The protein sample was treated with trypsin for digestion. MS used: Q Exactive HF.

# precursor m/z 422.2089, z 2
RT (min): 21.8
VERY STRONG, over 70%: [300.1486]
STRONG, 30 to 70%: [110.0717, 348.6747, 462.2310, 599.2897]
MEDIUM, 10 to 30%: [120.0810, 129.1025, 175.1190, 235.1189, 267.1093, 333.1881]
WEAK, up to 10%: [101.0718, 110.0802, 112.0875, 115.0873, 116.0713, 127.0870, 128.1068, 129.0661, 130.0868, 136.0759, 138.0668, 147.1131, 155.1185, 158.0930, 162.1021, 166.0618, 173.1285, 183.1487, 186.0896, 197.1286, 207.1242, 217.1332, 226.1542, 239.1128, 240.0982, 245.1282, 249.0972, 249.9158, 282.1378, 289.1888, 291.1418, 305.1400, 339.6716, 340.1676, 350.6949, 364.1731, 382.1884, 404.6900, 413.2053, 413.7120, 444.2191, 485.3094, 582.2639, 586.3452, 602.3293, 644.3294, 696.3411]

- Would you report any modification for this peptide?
  No, nothing to report.

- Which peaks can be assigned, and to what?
  175.12 → y1 +R
333.19 → y3 +SA
462.23 → y4 +E
599.29 → y5 +H
300.15 → y5 2+
696.34 → y6 +P
348.67 → y6 2+
245.13 → b2 +FP
382.19 → b3 +H
158.09 → y1-NH3
444.22 → y4-H2O
582.26 → y5-NH3
291.14 → y5-H2O 2+
339.67 → y6-H2O 2+
364.17 → b3-H2O
217.13 → a2
413.21 → prec-H2O 2+
207.12 → internal PH-CO
235.12 → internal PH
239.11 → internal HE-CO
249.10 → internal HE-H2O
267.11 → internal HE
110.07 → H immonium
112.09 → R-NH3 immonium
120.08 → F immonium

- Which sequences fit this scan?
  FPHESAR
Estimated probability: 99%
Also possible: none in contention

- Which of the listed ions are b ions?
  b2 and b3.